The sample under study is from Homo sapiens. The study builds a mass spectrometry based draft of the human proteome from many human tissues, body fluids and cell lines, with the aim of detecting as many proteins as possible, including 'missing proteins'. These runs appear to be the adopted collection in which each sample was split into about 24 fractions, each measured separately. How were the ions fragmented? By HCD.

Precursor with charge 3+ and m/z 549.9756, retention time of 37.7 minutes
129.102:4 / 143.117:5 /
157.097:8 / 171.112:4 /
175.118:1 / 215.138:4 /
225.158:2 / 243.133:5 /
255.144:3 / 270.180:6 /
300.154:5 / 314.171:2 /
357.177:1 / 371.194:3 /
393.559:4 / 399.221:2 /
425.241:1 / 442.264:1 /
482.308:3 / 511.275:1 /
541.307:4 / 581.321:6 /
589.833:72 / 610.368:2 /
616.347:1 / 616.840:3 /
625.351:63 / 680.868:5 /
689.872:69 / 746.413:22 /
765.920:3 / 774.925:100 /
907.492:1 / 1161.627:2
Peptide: VGLEAPSVREQPLPR
How sure: 99%
Next best: none
Chemical formula: C72H122N22O22; Calculated mass: 1646.9104 Da; Mass error: -3.3 ppm; Matched intensity: 97%; Protein: Retinol dehydrogenase 13 (RDH13, Q8NBN7); Residues: 317-331; Measured neutral mass: 1646.905 Da; Stretches of unproven order: S7-E10, P12-P14
What each peak is: 175.12 (y1); 482.31 (y4); 610.37 (y5); 541.31 (y9^2); 589.83 (y10^2); 625.35 (y11^2); 689.87 (y12^2); 746.41 (y13^2); 774.93 (y14^2); 157.10 (b2); 270.18 (b3); 399.22 (b4); 255.14 (y2-17); 1161.63 (y10-17); 581.32 (y10-17^2); 616.35 (y11-18^2); 616.84 (y11-17^2); 680.87 (y12-18^2); 765.92 (y14-18^2); 129.10 (a2); 143.12 (internal GL-28); 171.11 (internal GL); 215.14 (internal LE-28); 243.13 (internal LE); 300.15 (internal GLE); 314.17 (internal LEA)